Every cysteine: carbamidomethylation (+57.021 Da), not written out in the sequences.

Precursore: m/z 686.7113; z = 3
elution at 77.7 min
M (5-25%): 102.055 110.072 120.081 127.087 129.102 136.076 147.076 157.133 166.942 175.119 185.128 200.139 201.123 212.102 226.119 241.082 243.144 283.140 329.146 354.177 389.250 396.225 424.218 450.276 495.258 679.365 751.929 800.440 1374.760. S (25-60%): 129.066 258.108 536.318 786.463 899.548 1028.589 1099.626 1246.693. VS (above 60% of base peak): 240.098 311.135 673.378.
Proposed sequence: EQALAK(+43.01)QFAEILHFTLR 99%
Modifications: carbamylation on K6 | Molecular formula: C94H148N26O26 | Theoretical neutral mass: 2057.1058 Da | Intensity explained: 83% | Bond coverage: 12 of 16 | Protein's organism: Homo sapiens | Measured neutral mass: 2057.112 Da | Order not shown by the fragments: E1-Q2, L4-K6, T15-L16
Assignments: 175.119: y1, 389.250: y3, 536.318: y4, 673.378: y5, 786.463: y6, 899.548: y7, 450.276: y7²⁺, 1028.589: y8, 1099.626: y9, 1246.693: y10, 1374.760: y11, 258.108: b2, 329.146: b3, 679.365: y11-NH3²⁺, 800.440: y13-NH3²⁺, 240.098: b2-H2O, 241.082: b2-NH3, 311.135: b3-H2O, 424.218: b4-H2O, 495.258: b5-H2O, 102.055: a1, 157.133: internal-AL-CO, 185.128: internal-AL, 243.144: internal-AK(+43.01), 110.072: imm(H), 120.081: imm(F)

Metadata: The sample under study is from Homo sapiens. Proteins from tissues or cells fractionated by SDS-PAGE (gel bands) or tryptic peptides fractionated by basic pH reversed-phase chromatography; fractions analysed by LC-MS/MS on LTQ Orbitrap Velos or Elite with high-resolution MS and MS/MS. Sample details: clinical group: histologically normal; time: adult; material: CD4+ T cells; extract: SDS-PAGE gel protein fractionation; method: gel fractionation, LTQ Orbitrap Velos; fraction: 19. Protein cleavage by trypsin. Fragmentation technique: HCD.